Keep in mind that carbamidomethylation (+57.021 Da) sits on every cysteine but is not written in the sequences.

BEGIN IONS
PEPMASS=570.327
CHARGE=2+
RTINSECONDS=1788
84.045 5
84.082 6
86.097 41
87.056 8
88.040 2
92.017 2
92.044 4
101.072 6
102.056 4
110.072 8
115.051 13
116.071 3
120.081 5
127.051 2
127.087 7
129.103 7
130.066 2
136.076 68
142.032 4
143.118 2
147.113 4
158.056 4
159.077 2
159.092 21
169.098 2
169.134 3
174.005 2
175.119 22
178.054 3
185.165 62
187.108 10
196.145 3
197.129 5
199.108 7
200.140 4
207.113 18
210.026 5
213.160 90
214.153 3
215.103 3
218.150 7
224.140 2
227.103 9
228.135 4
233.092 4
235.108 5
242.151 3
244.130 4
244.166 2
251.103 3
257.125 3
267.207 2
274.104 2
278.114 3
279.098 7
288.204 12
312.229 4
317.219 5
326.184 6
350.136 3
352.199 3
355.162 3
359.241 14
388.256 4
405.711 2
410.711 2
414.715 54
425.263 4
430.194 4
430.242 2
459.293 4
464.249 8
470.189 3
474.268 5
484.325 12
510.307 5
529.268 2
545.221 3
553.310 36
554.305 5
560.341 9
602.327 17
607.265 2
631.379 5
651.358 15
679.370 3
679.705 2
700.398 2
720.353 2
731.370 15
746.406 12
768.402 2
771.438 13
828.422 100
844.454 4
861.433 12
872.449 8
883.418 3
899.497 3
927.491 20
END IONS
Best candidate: LVVPEQDALR, probability 99%
Formula: C50H86N14O16 | Calculated mass: 1138.6346 Da | Explained intensity: 52% | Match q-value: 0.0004 | Source protein: Putative Dimethylargininase (NITINOP_1205, A0A0S4KUW5) | Residues: 202-211 | Neutral mass: 1138.639 Da | Stretches of unproven order: L1-V2
Peak labels: imm(E-H2O) (84.045), imm(L/I) (86.097), imm(D) (88.040), imm(Q) (101.072), imm(E) (102.056), internal-VP-CO (169.134), y1 (175.119), a2 (185.165), internal-VP (197.129), internal-PE-CO (199.108), b2 (213.160), internal-PE (227.103), y2 (288.204), b3 (312.229), internal-PEQ (355.162), y3 (359.241), y7-H2O++ (405.711), y7++ (414.715), y8++ (464.249), internal-PEQD (470.189), y4 (474.268), y5 (602.327), y6 (731.370), y7 (828.422), y8 (927.491)

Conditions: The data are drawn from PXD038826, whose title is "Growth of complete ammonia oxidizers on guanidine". Material from Candidatus Nitrospira inopinata was analysed. The digesting enzyme was trypsin. Acquisition: HCD on Q Exactive HF.